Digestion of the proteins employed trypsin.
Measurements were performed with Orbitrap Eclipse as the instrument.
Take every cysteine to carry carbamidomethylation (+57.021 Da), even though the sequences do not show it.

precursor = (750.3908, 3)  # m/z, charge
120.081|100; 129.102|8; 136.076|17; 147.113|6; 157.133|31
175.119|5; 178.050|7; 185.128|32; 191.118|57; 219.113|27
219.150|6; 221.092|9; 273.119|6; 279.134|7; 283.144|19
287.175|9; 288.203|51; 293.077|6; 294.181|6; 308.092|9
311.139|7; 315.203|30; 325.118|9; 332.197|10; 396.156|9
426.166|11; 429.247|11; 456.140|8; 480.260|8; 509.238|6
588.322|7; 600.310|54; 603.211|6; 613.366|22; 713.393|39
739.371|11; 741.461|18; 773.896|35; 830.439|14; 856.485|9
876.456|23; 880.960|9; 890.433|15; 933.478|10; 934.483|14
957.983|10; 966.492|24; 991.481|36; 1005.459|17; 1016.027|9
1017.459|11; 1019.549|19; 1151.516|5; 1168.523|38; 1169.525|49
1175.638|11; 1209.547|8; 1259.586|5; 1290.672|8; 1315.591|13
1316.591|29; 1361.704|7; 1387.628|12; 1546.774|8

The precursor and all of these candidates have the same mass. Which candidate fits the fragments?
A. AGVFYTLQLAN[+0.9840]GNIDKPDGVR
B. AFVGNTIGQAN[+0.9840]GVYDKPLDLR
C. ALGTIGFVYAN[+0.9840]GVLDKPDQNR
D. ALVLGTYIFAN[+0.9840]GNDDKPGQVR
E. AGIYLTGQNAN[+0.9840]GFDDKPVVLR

B, that is, AFVGNTIGQAN[+0.9840]GVYDKPLDLR. Matched ions (b and y): 1 for A, 17 for B, 2 for C, 2 for D and 2 for E.

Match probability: 99%
Annotation:
imm(F): 120.081
imm(Y): 136.076
y1: 175.119
a2: 191.118
b2: 219.113
internal GNT: 273.119
y2: 288.203
y10 2+: 588.322
y5: 613.366
y6: 741.461
y14 2+: 773.896
y15 2+: 830.439
y7: 856.485
y16 2+: 880.960
y18-NH3 2+: 957.983
y18 2+: 966.492
y19 2+: 1016.027
y8: 1019.549
y10: 1175.638
y11: 1290.672
y12: 1361.704
y14: 1546.774